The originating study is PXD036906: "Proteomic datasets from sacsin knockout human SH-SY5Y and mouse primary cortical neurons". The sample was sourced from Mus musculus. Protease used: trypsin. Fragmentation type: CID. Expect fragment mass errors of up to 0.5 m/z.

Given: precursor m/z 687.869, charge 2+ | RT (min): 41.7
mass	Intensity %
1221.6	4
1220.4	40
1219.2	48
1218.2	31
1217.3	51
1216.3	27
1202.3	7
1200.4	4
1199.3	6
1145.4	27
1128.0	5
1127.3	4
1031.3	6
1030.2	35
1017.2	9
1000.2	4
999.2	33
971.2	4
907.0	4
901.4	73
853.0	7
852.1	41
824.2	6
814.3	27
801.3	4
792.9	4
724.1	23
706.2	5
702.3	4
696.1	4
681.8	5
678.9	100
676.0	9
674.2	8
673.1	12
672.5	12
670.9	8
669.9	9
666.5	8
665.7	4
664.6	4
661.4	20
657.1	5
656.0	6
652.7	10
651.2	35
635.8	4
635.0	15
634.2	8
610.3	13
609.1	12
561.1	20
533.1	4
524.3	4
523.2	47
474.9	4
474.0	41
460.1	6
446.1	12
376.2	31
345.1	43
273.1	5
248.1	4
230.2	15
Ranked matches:
1. [TMT6plex]-DESYQFK[TMT6plex] (prob. 99%)
Modified residues: a TMT 6/10/11-plex tag on the N-terminus and a TMT 6/10/11-plex tag on K7
Molecular formula: C57[13C]8H97N11[15N]2O19
Monoisotopic mass: 1373.7233 Da
Bonds covered: 6 of 6
Protein: Protein rogdi homolog (Rogdi, Q3TDK6)
Protein's organism: Mus musculus
Measured neutral mass: 1373.723 Da
Order taken from the database: none
Fragment matches: 345.1 [b1] | 376.2 [y1] | 446.1 [a2] | 474.0 [b2] | 474.9 [b2 13C] | 523.2 [y2] | 524.3 [y2 13C] | 533.1 [a3] | 561.1 [b3] | 634.2 [y3-NH3] | 651.2 [y3] | 678.9 [prec-H2O^2+] | 706.2 [b4-H2O] | 724.1 [b4] | 814.3 [y4] | 824.2 [a5] | 852.1 [b5] | 853.0 [b5 13C] | 901.4 [y5] | 971.2 [a6] | 999.2 [b6] | 1000.2 [b6 13C] | 1030.2 [y6] | 1031.3 [y6 13C]